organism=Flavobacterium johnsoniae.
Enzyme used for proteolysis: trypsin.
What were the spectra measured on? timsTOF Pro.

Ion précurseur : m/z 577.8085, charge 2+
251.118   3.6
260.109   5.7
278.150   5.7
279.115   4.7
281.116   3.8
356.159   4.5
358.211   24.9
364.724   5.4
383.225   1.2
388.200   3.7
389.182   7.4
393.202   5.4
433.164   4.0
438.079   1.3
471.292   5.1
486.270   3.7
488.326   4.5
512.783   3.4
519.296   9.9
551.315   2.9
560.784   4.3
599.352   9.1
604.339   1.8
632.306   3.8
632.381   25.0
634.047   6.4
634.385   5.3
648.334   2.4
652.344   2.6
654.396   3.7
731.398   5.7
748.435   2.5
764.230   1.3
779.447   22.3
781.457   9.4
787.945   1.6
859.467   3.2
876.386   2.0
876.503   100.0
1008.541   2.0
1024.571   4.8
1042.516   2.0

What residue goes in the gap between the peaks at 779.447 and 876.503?
They sit 97.056 apart, and that matches proline (P) (residue mass 97.053).

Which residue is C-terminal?
Lysine, symbol K.

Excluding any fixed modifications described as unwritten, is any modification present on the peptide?
No, none to report.

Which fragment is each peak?
278.150 = y2 +MK; 519.296 = y4 +IQ; 632.381 = y5 +I; 779.447 = y6 +F; 876.503 = y7 +P; 279.115 = b2 +MF; 388.200 = y3-H2O; 389.182 = y3-NH3; 731.398 = b6-H2O; 251.118 = a2; 260.109 = internal-QM; 358.211 = internal-PFI; 599.352 = internal-PFIIQ

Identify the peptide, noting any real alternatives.
MFPFIIQMK (0.99)

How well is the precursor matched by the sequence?
A theoretical m/z of 577.8087 puts the error at -0.3 ppm.